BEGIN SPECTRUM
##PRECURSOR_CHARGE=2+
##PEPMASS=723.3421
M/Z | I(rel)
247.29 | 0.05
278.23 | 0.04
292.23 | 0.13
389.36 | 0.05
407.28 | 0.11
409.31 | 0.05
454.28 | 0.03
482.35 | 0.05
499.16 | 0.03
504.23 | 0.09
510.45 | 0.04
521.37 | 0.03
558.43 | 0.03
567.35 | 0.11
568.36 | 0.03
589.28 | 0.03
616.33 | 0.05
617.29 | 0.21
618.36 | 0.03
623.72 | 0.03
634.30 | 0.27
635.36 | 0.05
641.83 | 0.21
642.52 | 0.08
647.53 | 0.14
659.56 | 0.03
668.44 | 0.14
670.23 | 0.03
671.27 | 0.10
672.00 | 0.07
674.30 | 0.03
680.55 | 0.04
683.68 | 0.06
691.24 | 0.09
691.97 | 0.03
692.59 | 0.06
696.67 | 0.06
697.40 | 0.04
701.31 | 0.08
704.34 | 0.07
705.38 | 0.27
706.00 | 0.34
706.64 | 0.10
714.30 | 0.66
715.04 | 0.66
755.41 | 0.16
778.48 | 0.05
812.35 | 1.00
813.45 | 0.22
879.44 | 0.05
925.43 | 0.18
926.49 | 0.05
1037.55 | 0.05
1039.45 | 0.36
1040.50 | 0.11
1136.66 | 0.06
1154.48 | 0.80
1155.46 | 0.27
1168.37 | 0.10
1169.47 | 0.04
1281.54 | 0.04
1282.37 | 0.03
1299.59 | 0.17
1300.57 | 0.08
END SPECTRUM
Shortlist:
* YKDNLGSTGTMMK [almost certain]
Molecular formula: C60H100N16O21S2; Intensity explained: 70%; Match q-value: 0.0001; Observed mass: 1444.670 Da; Order not shown by the fragments: G9-T10
What each peak is: y2 278.23; b2 292.23; b3-H2O 389.36; b3 407.28; y3 409.31; b4-NH3 504.23; b4 521.37; y5 567.35; y5 13C 568.36; b5-H2O 616.33; b5-NH3 617.29; b5-NH3 13C 618.36; b5 634.30; b5 13C 635.36; y12++ 641.83; y6 668.44; b6-NH3 674.30; b6 691.24; p-H2O++ 714.30; y7 755.41; b7 778.48; y8 812.35; y8 13C 813.45; b8 879.44; y9 925.43; y9 13C 926.49; b10 1037.55; y10 1039.45; y10 13C 1040.50; y11 1154.48; y11 13C 1155.46; b11 1168.37; b11 13C 1169.47; b12-H2O 1281.54; b12-H2O 13C 1282.37; b12 1299.59; b12 13C 1300.57

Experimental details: Organisms in this study: Bathymodiolus thermophilus and Bathymodiolus azoricus. Conditions of this sample: material: gill tissue. The enzyme used for digestion was trypsin. MS2 resolution: low (0.5 m/z tolerance).